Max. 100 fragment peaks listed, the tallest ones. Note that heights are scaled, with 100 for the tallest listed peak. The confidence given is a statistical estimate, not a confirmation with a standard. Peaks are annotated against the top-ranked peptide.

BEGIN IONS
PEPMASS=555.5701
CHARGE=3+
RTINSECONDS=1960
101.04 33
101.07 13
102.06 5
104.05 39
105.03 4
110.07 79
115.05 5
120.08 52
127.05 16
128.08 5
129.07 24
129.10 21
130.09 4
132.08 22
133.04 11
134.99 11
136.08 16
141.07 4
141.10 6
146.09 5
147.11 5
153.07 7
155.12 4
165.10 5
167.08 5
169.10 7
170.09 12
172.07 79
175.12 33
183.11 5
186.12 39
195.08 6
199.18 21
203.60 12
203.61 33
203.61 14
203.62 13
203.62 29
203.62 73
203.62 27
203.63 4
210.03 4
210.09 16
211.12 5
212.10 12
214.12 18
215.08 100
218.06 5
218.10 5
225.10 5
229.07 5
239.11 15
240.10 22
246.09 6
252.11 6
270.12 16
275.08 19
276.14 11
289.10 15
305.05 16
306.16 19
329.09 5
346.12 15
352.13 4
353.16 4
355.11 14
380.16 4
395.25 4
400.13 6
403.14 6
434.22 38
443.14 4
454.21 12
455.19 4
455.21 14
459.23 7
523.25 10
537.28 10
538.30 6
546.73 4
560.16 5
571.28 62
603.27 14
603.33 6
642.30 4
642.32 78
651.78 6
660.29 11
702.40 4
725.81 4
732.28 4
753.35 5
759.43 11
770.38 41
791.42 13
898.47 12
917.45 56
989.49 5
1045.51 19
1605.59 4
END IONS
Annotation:
101.04	b1
101.07	Q immonium
104.05	M immonium
110.07	H immonium
120.08	F immonium
129.07	internal GA
133.04	C(cam) immonium
175.12	y1
215.08	b2
218.06	internal C(+57.02)G
218.10	internal NM-CO
246.09	internal NM
275.08	internal NC(+57.02)
276.14	internal FQ
289.10	internal C(+57.02)GA
306.16	y2
329.09	b3-NH3
346.12	b3
403.14	internal NC(+57.02)GA
434.22	y3
443.14	b4-NH3
459.23	y7++
523.25	y9++
571.28	y4
603.27	y10++
642.32	y5
651.78	y11-NH3++
660.29	y11++
725.81	y12++
753.35	y6-NH3
770.38	y6
917.45	y7
1045.51	y9
Assignment: (+43.01)-GNMNC(+57.02)GAFQAHQMR (confident, 99%)
Modifications: carbamylation on the N-terminus and carbamidomethylation on C5
Monoisotopic mass: 1663.6766 Da
Error: +7.1 ppm
Share of listed intensity explained: 51%
Source protein: E3 ubiquitin-protein ligase TRIM33 (TRIM33, Q9UPN9)
Organism: Homo sapiens
Neutral mass: 1663.688 Da

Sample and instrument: Sample: Homo sapiens. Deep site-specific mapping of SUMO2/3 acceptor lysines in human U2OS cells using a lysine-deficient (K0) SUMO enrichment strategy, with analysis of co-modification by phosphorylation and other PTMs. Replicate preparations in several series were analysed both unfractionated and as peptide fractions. Sample conditions: strain: U2OS; material: cells; method: Q Exactive HF; fraction: F2. Digestion: trypsin. These are HCD spectra.